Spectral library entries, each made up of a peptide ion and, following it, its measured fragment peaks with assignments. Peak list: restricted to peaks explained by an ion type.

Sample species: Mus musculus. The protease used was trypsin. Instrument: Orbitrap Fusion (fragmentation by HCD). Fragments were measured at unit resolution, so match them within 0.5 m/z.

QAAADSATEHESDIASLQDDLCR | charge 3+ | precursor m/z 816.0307
* Ion at 156.98, int. 26.7 y(1)-H2O
* Ion at 183.09, int. 28.4 b(2)-NH3
* Ion at 200.12, int. 28.5 b(2)
* Ion at 254.08, int. 17.7 b(3)-NH3 or y(4) 2+
* Ion at 391.11, int. 23.0 y(3)
* Ion at 439.21, int. 25.5 b(5)-H2O
* Ion at 506.39, int. 16.5 y(4)
* Ion at 547.46, int. 18.6 b(11)-H2O 2+
* Ion at 621.22, int. 26.5 y(5)
* Ion at 648.35, int. 57.7 b(13)-H2O 2+
* Ion at 732.25, int. 17.9 y(6)-NH3
* Ion at 749.19, int. 33.3 y(6)
* Ion at 750.36, int. 19.8 y(6) 13C
* Ion at 783.87, int. 50.8 b(16)-H2O 2+
* Ion at 809.96, int. 89.0 precursor-H2O 3+
* Ion at 862.26, int. 24.1 y(7)
* Ion at 949.33, int. 70.2 y(8)
* Ion at 950.35, int. 27.7 y(8) 13C
* Ion at 995.74, int. 41.2 y(18) 2+
* Ion at 1020.51, int. 100.0 y(9)
* Ion at 1021.37, int. 25.8 y(9) 13C
* Ion at 1123.79, int. 33.0 y(21) 2+
* Ion at 1133.63, int. 20.0 y(10)
* Ion at 1335.69, int. 20.2 y(12)
* Ion at 1336.57, int. 12.1 y(12) 13C
* Ion at 1464.87, int. 12.4 y(13)
* Ion at 1601.76, int. 5.2 y(14)
* Ion at 1602.65, int. 3.3 y(14) 13C
Estimated probability: 99%

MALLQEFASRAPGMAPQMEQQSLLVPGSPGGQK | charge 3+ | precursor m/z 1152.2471
* Ion at 203.06, int. 3.5 b(2)
* Ion at 316.13, int. 6.7 b(3)
* Ion at 429.27, int. 3.7 b(4)
* Ion at 486.30, int. 20.7 y(5)
* Ion at 487.26, int. 5.2 y(5) 13C
* Ion at 555.32, int. 2.5 y(6)-H2O
* Ion at 573.31, int. 3.3 y(6)
* Ion at 630.29, int. 3.4 y(7)
* Ion at 709.47, int. 3.5 y(8)-H2O
* Ion at 727.31, int. 100.0 y(8)
* Ion at 728.32, int. 34.7 y(8) 13C
* Ion at 826.44, int. 16.2 y(9)
* Ion at 827.39, int. 8.7 y(9) 13C
* Ion at 939.60, int. 8.7 y(10)
* Ion at 1052.64, int. 3.7 y(11)
* Ion at 1053.76, int. 2.9 y(11) 13C
* Ion at 1119.28, int. 7.4 y(22) 2+
* Ion at 1139.76, int. 5.7 y(12)
* Ion at 1147.66, int. 8.8 b(10)
* Ion at 1148.84, int. 7.4 b(10) 13C
* Ion at 1218.57, int. 14.2 b(11)
* Ion at 1219.60, int. 12.7 b(11) 13C
* Ion at 1503.85, int. 3.9 b(14)
* Ion at 1513.88, int. 4.2 y(29) 2+
* Ion at 1574.84, int. 8.7 b(15)
* Ion at 1575.81, int. 10.1 b(15) 13C
Estimated probability: 99%

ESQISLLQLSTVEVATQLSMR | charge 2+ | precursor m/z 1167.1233
* Ion at 327.06, int. 36.7 b(3)-H2O
* Ion at 345.09, int. 49.1 b(3)
* Ion at 440.26, int. 26.1 b(4)-H2O
* Ion at 506.23, int. 30.2 y(4)
* Ion at 527.20, int. 31.8 b(5)-H2O
* Ion at 735.57, int. 40.9 y(6)
* Ion at 753.46, int. 29.0 b(7)-H2O
* Ion at 771.17, int. 31.7 b(7)
* Ion at 806.35, int. 64.5 y(7)
* Ion at 807.42, int. 34.1 y(7) 13C
* Ion at 881.55, int. 33.8 b(8)-H2O
* Ion at 899.51, int. 45.4 b(8)
* Ion at 1034.60, int. 65.1 y(9)
* Ion at 1035.58, int. 54.6 y(9) 13C
* Ion at 1133.77, int. 47.3 y(10)
* Ion at 1158.51, int. 67.1 precursor-H2O 2+
* Ion at 1234.56, int. 49.2 y(11)
* Ion at 1321.66, int. 100.0 y(12)
* Ion at 1410.61, int. 26.6 b(13)-H2O
* Ion at 1434.79, int. 46.0 y(13)
* Ion at 1435.92, int. 33.0 y(13) 13C
* Ion at 1562.92, int. 39.1 y(14)
* Ion at 1563.78, int. 26.6 y(14) 13C
* Ion at 1675.91, int. 58.6 y(15)
Estimated probability: 99%

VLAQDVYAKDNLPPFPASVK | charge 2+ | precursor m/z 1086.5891
* Ion at 129.05, int. 4.1 y(1)-H2O
* Ion at 147.10, int. 4.6 y(1)
* Ion at 185.25, int. 10.0 a(2)
* Ion at 213.13, int. 10.8 b(2)
* Ion at 246.21, int. 4.0 y(2)
* Ion at 284.11, int. 5.0 b(3)
* Ion at 315.08, int. 10.8 y(3)-H2O
* Ion at 333.17, int. 9.0 y(3)
* Ion at 412.28, int. 3.3 b(4)
* Ion at 483.34, int. 3.5 y(5)-H2O
* Ion at 501.31, int. 44.2 y(5)
* Ion at 502.37, int. 6.9 y(5) 13C
* Ion at 527.24, int. 18.1 b(5)
* Ion at 598.29, int. 6.6 a(6)
* Ion at 626.31, int. 10.9 b(6)
* Ion at 648.35, int. 5.3 y(6)
* Ion at 745.40, int. 12.7 y(7)
* Ion at 789.52, int. 4.1 b(7)
* Ion at 842.45, int. 100.0 y(8)
* Ion at 843.43, int. 33.3 y(8) 13C
* Ion at 945.07, int. 7.8 y(17) 2+
* Ion at 955.49, int. 7.1 y(9)
* Ion at 980.73, int. 23.8 y(18) 2+
* Ion at 1069.62, int. 10.3 y(10)
* Ion at 1077.90, int. 11.1 precursor-H2O 2+
* Ion at 1184.70, int. 10.1 y(11)
* Ion at 1185.64, int. 6.7 y(11) 13C
* Ion at 1217.66, int. 6.0 b(11)
* Ion at 1218.60, int. 4.2 b(11) 13C
* Ion at 1312.68, int. 17.9 y(12)
* Ion at 1313.75, int. 8.8 y(12) 13C
* Ion at 1330.77, int. 29.9 b(12)
* Ion at 1331.73, int. 16.0 b(12) 13C
* Ion at 1383.75, int. 11.8 y(13)
* Ion at 1384.79, int. 9.1 y(13) 13C
* Ion at 1427.76, int. 2.5 b(13)
* Ion at 1546.80, int. 18.3 y(14)
* Ion at 1547.79, int. 12.2 y(14) 13C
* Ion at 1645.95, int. 3.9 y(15)
* Ion at 1646.91, int. 1.9 y(15) 13C
* Ion at 1671.81, int. 3.7 b(15)
* Ion at 1672.93, int. 4.5 b(15) 13C
* Ion at 1760.99, int. 1.6 y(16)
* Ion at 1761.99, int. 2.1 y(16) 13C
Estimated probability: 99%

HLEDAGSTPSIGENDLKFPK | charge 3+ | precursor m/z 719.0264
* Ion at 129.09, int. 29.4 y(1)-H2O
* Ion at 223.14, int. 45.8 a(2)
* Ion at 226.14, int. 14.7 y(2)-H2O
* Ion at 244.10, int. 77.8 y(2)
* Ion at 251.06, int. 55.8 b(2)
* Ion at 380.24, int. 18.8 b(3)
* Ion at 391.19, int. 37.1 y(3)
* Ion at 581.08, int. 36.1 y(10) 2+
* Ion at 623.30, int. 33.7 b(6)
* Ion at 673.02, int. 90.2 y(12) 2+
* Ion at 692.29, int. 40.8 b(7)-H2O
* Ion at 710.39, int. 49.0 b(7)
* Ion at 786.54, int. 29.8 y(15)-H2O 2+
* Ion at 793.41, int. 77.1 b(8)-H2O
* Ion at 811.31, int. 79.7 b(8)
* Ion at 812.34, int. 28.3 b(8) 13C
* Ion at 995.45, int. 48.9 b(10)
* Ion at 1004.88, int. 16.1 b(19) 2+
* Ion at 1047.52, int. 100.0 y(9)
* Ion at 1048.51, int. 58.1 y(9) 13C
* Ion at 1108.53, int. 10.9 b(11)
* Ion at 1160.64, int. 23.2 y(10)
* Ion at 1161.65, int. 11.5 y(10) 13C
* Ion at 1229.60, int. 8.3 y(11)-H2O
* Ion at 1247.65, int. 20.1 y(11)
* Ion at 1327.64, int. 5.6 y(12)-NH3
* Ion at 1344.72, int. 43.3 y(12)
* Ion at 1345.65, int. 15.4 y(12) 13C
* Ion at 1618.83, int. 3.1 b(16)-H2O
* Ion at 1636.71, int. 1.9 b(16)
Estimated probability: 99%